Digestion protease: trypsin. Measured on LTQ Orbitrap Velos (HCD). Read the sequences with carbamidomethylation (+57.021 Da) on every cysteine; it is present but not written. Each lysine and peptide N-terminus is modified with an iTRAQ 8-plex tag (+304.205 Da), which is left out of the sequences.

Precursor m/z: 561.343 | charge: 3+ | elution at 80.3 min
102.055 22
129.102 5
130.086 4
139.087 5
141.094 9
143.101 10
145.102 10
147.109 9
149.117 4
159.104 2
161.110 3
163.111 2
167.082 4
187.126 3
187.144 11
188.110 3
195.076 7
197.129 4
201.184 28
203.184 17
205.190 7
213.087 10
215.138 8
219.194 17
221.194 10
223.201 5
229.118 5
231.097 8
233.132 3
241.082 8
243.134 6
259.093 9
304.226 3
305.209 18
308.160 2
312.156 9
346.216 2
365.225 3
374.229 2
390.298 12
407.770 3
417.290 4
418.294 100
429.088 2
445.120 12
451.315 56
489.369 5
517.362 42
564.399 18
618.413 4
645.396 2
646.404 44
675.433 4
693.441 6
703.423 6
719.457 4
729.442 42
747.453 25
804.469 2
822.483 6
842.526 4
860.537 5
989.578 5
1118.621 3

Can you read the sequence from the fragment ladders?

The precursor, m/z 561.343 with charge state 3+, has neutral mass 1681.007 Da.

The y ladder begins at 19.018 (water plus a proton) and is read from the C-terminus:
y1 451.315: +432.297 = K(+304.21)
y2 564.399: +113.084 = L/I
y3 693.441: +129.042 = E
y4 822.483: +129.042 = E
Step from the final y ion to the whole peptide (MH+): 859.53 = unidentified residues

In the b series, reading runs from the N-terminus and begins at a proton (1.007):
b1 418.294: +417.287 = L/I with the terminal +304.21
b2 517.362: +99.068 = V
b3 646.404: +129.042 = E
b4 747.453: +101.049 = T
b5 860.537: +113.084 = L/I
b6 989.578: +129.041 = E
b7 1118.621: +129.043 = E
From the end of the b ladder to the whole peptide (MH+, less water): 545.38 = a gap (could be K(+304.21) + L/I, in either order)

Peptide match IVETIEELK; calc. mass 1681.012 Da. Caveat: nothing in these steps tells L from I.

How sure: 99%
Assigned peaks: 451.315 y1 +K | 564.399 y2 +L | 693.441 y3 +E | 822.483 y4 +E | 418.294 b1 +I | 517.362 b2 +V | 646.404 b3 +E | 747.453 b4 +T | 860.537 b5 +I | 989.578 b6 +E | 1118.621 b7 +E | 675.433 y3-H2O | 804.469 y4-H2O | 729.442 b4-H2O | 842.526 b5-H2O | 390.298 a1 | 489.369 a2 | 618.413 a3 | 719.457 a4 | 187.144 internal TI-CO | 197.129 internal TI-H2O | 213.087 internal ET-H2O | 215.138 internal TI | 229.118 internal VE | 231.097 internal ET | 241.082 internal EE-H2O | 243.134 internal IE | 259.093 internal EE | 102.055 imm. E | 305.209 cleaved tag